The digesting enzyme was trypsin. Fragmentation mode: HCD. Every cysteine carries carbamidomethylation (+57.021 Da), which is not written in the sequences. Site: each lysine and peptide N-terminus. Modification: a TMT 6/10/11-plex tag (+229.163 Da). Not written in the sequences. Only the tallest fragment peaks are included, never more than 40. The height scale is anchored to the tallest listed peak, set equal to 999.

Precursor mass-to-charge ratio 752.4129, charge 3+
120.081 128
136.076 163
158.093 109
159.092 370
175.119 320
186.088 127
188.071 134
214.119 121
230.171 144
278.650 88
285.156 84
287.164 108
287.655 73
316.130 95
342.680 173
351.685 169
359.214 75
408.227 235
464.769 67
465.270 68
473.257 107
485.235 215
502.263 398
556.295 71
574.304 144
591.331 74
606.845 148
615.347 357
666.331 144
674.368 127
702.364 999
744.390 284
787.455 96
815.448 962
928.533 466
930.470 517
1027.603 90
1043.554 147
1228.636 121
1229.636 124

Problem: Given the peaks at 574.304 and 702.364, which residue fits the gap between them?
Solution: Here the gap is 128.060, a match for glutamine (Q) with its residue mass of 128.059.

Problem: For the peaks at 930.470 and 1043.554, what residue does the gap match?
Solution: The match is leucine or isoleucine (L/I): gap 113.084, residue mass 113.084.

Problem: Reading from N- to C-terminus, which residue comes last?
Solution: R (arginine).

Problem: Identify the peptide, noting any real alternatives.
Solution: {"ENTQLLVNAIWELPTER": "almost certain"}

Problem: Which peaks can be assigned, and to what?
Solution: 158.093: y1-17; 159.092: imm. W; 175.119: y1; 186.088: int NA; 214.119: int VN; 230.171: tag ion; 285.156: int VNA; 316.130: int WE; 359.214: b1; 473.257: b2; 485.235: y4-17; 502.263: y4; 556.295: b3-18; 574.304: b3; 615.347: y5; 674.368: a4; 702.364: b4; 744.390: y6; 787.455: a5; 815.448: b5; 928.533: b6; 930.470: y7; 1027.603: b7; 1043.554: y8; 1228.636: y10; 1229.636: y10+i

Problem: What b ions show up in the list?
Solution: b1, b2, b3, b4, b5, b6 and b7.

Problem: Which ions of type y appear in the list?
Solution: y1, y4, y5, y6, y7, y8 and y10.